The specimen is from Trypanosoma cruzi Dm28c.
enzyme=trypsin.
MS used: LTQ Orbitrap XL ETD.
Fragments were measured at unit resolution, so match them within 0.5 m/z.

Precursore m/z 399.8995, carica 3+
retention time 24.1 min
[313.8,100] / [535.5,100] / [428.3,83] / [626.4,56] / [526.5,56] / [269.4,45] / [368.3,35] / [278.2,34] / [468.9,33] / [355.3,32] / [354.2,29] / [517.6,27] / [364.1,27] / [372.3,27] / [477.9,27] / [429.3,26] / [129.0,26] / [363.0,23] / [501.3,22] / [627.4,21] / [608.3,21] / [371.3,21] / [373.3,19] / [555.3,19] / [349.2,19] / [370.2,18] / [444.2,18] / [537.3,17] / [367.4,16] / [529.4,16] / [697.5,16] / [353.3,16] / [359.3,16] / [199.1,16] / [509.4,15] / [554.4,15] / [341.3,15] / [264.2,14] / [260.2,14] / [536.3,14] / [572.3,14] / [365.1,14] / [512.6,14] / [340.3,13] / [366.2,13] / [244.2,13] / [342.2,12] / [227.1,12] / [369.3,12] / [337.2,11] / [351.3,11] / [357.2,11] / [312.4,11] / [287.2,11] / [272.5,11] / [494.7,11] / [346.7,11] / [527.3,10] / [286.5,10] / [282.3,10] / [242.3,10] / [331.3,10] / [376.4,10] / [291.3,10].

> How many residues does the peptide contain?
It contains 11 residues.

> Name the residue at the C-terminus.
Residue: lysine (K).

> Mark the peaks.
260.2 = y2, 331.3 = y3, 428.3 = y4, 529.4 = y5, 626.4 = y6, 697.5 = y7, 349.2 = y7²⁺, 477.9 = y9²⁺, 535.5 = y10²⁺, 244.2 = b2, 501.3 = b4, 572.3 = b5, 526.5 = b10²⁺, 355.3 = b3-H2O, 313.8 = y6²⁺ or b9³⁺, 429.3 = y4+i, 627.4 = y6+i

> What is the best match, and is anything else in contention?
- KDEKAPTPALK (firm, 99%)

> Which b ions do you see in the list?
b2, b4, b5 and b10.